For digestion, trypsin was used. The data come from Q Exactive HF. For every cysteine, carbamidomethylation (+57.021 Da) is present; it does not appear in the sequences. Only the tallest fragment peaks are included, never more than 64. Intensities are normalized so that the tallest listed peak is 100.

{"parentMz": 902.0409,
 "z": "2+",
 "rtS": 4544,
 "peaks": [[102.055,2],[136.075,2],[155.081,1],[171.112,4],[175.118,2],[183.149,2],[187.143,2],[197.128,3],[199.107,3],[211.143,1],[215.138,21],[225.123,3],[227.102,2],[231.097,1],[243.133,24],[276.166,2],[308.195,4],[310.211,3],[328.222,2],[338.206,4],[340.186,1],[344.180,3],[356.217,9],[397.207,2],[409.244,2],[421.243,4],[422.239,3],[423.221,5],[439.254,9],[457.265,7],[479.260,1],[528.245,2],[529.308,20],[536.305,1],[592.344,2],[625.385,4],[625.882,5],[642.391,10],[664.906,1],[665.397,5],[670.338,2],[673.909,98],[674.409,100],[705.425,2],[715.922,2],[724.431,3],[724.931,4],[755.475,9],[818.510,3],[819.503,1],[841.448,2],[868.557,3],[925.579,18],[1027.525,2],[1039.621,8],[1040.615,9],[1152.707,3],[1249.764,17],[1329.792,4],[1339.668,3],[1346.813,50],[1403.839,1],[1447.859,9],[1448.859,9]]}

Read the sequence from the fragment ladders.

From precursor m/z 902.0409 and charge 2+, the neutral mass comes to 1802.067 Da.

The y-ion series, read from the C-terminus, with a start of 19.018 (water plus a proton):
y1 175.118: +156.100 = R
y2 276.166: +101.048 = T
y? 529.308: +253.142 = maybe P + R; order not shown
y? 642.391: +113.083 = L/I
y? 755.475: +113.084 = L/I
y? 868.557: +113.082 = L/I
y? 925.579: +57.022 = G
y? 1039.621: +114.042 = N
y? 1152.707: +113.086 = L/I
y? 1249.764: +97.057 = P
y? 1346.813: +97.049 = P
y? 1447.859: +101.046 = T
Step from the last y ion to MH+: 355.22 = a gap of unknown composition

b-ion series, N-terminus onward, starting at 1.007 (a proton):
b2 243.133: +242.126 = maybe E + L/I, or K + N; order not shown
b3 356.217: +113.084 = L/I
b4 457.265: +101.048 = T

The steps fix <242.126>LTPPLNGLLL<253.142>TR, where a mass stands for residues that they leave open. Mass does not tell L from I, so L stands for either.

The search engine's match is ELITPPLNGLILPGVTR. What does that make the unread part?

EL accounts for the 242.126 gap (calc. 242.127).
PGV accounts for the 253.142 gap (calc. 253.143).
Peptide mass: 1802.067 Da (calculated).

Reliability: 99%
What each peak is:
102.055,a1
155.081,int. PG
171.112,int. GL
175.118,y1
183.149,int. PL-CO
199.107,int. TP
211.143,int. PL
215.138,a2
225.123,b2-H2O
243.133,b2
276.166,y2
308.195,int. PPL
328.222,a3
338.206,b3-H2O
356.217,b3
409.244,int. ITPP
422.239,int. PPLN
439.254,b4-H2O
457.265,b4
479.260,int. PPLNG
529.308,y5
536.305,b5-H2O
592.344,int. PPLNGL
625.385,y12++
625.882,y12++ 13C
642.391,y6
664.906,y13-H2O++
665.397,y13-NH3++
673.909,y13++
674.409,y13++ 13C
715.922,y14-NH3++
724.431,y14++
724.931,y14++ 13C
755.475,y7
868.557,y8
925.579,y9
1039.621,y10
1152.707,y11
1249.764,y12
1329.792,y13-NH3
1346.813,y13
1447.859,y14
1448.859,y14 13C